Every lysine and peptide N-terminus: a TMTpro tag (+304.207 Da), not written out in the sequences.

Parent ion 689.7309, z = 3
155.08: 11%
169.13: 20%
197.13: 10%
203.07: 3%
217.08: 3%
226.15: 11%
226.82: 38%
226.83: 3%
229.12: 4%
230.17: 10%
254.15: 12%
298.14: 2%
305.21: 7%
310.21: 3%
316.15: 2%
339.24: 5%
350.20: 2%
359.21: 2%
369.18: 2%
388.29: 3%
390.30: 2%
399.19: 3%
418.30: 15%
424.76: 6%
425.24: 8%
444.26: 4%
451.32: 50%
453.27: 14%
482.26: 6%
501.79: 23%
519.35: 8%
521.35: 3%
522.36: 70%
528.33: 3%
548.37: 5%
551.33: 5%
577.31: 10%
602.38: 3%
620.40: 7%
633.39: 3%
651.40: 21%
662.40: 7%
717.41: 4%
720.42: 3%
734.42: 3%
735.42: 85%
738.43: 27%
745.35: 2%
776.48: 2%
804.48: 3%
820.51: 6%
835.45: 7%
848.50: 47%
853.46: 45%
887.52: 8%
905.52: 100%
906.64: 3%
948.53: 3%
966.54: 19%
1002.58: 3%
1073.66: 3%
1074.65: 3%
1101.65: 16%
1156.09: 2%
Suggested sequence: LTTDIGPVIDSEAK (confidence 99%)
Modifications: only the fixed ones; Elemental formula: C79[13C]14H157N17[15N]4O30; Precursor error: -2.3 ppm; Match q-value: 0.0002; Observed mass: 2066.171 Da; Order taken from the database: none
Matched peaks: internal-GP at 155.08 | internal-PV-CO at 169.13 | internal-PV at 197.13 | internal-DS at 203.07 | internal-TD at 217.08 | internal-DI at 229.12 | internal-GPV at 254.15 | internal-IDS-H2O at 298.14 | cleaved tag at 305.21 | internal-PVI at 310.21 | internal-IDS at 316.15 | a1 at 390.30 | b1 at 418.30 | internal-PVID at 425.24 | y1 at 451.32 | b2 at 519.35 | y2 at 522.36 | b3-H2O at 602.38 | b3 at 620.40 | y3-H2O at 633.39 | y3 at 651.40 | b4-H2O at 717.41 | y4-H2O at 720.42 | b4 at 735.42 | y4 at 738.43 | a5 at 820.51 | y5-H2O at 835.45 | b5 at 848.50 | y5 at 853.46 | b6-H2O at 887.52 | b6 at 905.52 | y6-H2O at 948.53 | y6 at 966.54 | b7 at 1002.58 | b8 at 1101.65

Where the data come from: Digestion enzyme: trypsin. Acquired on Orbitrap Fusion Lumos.